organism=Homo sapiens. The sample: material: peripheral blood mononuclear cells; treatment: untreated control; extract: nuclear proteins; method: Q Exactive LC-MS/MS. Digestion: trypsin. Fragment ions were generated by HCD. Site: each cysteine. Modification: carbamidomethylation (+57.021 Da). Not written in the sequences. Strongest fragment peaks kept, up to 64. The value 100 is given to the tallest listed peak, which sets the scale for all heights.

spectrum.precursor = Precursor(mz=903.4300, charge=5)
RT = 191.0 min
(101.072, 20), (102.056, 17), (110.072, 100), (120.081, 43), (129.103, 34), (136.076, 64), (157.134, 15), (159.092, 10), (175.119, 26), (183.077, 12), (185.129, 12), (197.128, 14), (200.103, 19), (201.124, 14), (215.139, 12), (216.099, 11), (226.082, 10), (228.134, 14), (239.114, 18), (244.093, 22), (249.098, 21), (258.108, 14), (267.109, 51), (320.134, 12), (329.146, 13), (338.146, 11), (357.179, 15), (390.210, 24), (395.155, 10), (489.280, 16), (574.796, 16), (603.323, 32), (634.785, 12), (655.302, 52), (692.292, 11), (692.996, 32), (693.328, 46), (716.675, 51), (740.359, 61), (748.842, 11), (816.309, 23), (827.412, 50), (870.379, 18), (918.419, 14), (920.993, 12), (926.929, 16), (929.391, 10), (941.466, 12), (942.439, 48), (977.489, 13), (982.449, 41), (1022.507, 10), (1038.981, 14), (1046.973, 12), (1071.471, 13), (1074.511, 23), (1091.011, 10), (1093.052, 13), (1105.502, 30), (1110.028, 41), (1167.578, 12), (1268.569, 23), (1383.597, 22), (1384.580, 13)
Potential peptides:
1) HEAFESDLAAHQDRVEQIAAIAQELNELDYYDSHNVNTR selected as M+1 (highly likely)
Mods: none
Elemental formula: C193H291N57O69
Monoisotopic mass: 4511.1014 Da
Bonds covered: 22 of 38
From protein: Alpha-actinin-4 (ACTN4, O43707)
Position in protein: 456-494
Order not fixed by the main ion series: H1-E2, F4-D7, H11-E16, I21-E24, N26-E27, S33-H34, N37-T38
Annotated peaks: 101.072 [imm Q] | 102.056 [imm E] | 110.072 [imm H] | 120.081 [imm F] | 136.076 [imm Y] | 157.134 [internal LA-CO] | 175.119 [y(1)] | 185.129 [internal LA] | 200.103 [internal AQ] | 216.099 [internal NT] | 228.134 [internal LN] | 239.114 [a(2)] | 244.093 [internal QD] | 249.098 [b(2)-H2O] | 258.108 [internal EQ] | 267.109 [b(2)] | 320.134 [b(3)-H2O] | 329.146 [internal AQE] | 338.146 [b(3)] | 357.179 [internal VEQ] | 390.210 [y(3)] | 489.280 [y(4)] | 603.323 [y(5)] | 634.785 [y(10)^2] | 655.302 [b(17)^3] | 692.292 [y(11)^2] | 692.996 [b(18)^3] | 693.328 [b(18)^3 isotope] | 716.675 [b(19)^3] | 740.359 [b(20)^3] | 748.842 [y(12)^2] | 816.309 [b(7)] | 827.412 [y(7)] | 870.379 [y(14)^2] | 918.419 [b(16)^2] | 926.929 [y(15)^2] | 929.391 [b(8)] | 942.439 [y(8)] | 982.449 [b(17)^2] | 1038.981 [b(18)^2] | 1046.973 [y(17)-NH3^2] | 1071.471 [b(10)] | 1074.511 [b(19)^2] | 1105.502 [y(9)] | 1110.028 [b(20)^2] | 1268.569 [y(10)] | 1383.597 [y(11)]